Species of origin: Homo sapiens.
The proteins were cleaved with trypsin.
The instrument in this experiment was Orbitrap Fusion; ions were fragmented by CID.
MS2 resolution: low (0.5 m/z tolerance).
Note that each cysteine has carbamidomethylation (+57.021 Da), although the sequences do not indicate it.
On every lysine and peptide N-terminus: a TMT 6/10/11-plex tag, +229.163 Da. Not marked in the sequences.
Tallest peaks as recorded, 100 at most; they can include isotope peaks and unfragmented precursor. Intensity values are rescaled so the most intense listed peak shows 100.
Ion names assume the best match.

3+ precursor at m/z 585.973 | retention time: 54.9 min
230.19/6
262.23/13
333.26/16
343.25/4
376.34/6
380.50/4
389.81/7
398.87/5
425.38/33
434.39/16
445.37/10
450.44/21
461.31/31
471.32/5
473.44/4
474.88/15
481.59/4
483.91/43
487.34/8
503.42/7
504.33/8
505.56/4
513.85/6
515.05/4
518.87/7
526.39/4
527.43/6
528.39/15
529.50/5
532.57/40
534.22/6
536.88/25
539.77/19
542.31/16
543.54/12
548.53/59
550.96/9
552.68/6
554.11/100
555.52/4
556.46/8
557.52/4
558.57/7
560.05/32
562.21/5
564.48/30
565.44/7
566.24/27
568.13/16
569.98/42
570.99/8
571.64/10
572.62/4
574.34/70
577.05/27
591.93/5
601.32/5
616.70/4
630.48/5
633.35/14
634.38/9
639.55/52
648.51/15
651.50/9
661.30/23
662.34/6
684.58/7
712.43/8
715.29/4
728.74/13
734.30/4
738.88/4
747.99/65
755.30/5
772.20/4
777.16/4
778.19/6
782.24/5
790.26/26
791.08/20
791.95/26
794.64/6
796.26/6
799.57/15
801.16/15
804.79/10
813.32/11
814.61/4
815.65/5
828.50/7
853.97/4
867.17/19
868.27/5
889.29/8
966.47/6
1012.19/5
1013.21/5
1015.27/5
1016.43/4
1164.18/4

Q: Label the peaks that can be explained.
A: 262.23 y2, 333.26 y3, 461.31 y4, 574.34 y5, 661.30 y6, 790.26 y7, 889.29 y8, 445.37 y8 2+, 560.05 y11 2+, 796.26 b6, 434.39 b7 2+, 966.47 b8, 483.91 b8 2+, 548.53 b9 2+, 648.51 b11 2+, 747.99 b13 2+, 550.96 y11-H2O 2+, 425.38 b7-H2O 2+, 474.88 b8-H2O 2+, 662.34 y6 isotope

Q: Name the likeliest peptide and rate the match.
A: {"YSGTGTAVESLQASR": "firm, 99%"}

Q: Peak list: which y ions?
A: y2, y3, y4, y5, y6, y7, y8 and y11.

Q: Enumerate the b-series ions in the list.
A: b6, b7, b8, b9, b11 and b13.